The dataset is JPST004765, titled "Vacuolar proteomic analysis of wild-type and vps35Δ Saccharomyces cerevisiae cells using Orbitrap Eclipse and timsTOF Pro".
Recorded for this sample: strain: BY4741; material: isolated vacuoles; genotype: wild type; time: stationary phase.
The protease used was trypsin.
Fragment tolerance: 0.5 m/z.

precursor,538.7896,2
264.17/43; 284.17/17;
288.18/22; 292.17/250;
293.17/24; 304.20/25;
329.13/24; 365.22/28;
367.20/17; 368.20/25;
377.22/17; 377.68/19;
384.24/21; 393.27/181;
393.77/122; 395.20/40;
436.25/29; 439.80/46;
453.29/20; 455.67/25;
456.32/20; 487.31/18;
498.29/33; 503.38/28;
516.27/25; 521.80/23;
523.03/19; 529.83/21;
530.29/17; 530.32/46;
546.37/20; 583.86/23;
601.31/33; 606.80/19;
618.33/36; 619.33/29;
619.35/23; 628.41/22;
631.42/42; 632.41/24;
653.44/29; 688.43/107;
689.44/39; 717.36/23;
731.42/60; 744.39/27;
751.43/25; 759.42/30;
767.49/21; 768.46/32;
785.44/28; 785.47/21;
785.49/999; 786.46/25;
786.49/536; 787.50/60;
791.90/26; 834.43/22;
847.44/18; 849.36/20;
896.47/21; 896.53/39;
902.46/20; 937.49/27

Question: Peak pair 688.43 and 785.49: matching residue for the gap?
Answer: Subtraction gives 97.06, which matches the residue mass of proline (P) (97.05).

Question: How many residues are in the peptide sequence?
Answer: Its length is 9 residues.

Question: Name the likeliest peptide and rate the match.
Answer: YQPGETIIR
Estimated probability: 0.95
Competing matches: none in contention

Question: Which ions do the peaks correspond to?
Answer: y7 = 785.49, b2 = 292.17, y7²⁺ = 393.27, y6 = 688.43, a2 = 264.17, y5 = 631.42, y6 iso1 = 689.44, y8-NH3 = 896.53, y7-NH3 = 768.46, y7 iso1 = 786.46, y2 = 288.18, y7-H2O = 767.49, b8 = 902.46

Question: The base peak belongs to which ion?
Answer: m/z 785.49 is labelled y7, which refers to the last 7 residues (PGETIIR), charge 1+.

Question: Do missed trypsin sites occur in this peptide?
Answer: None present.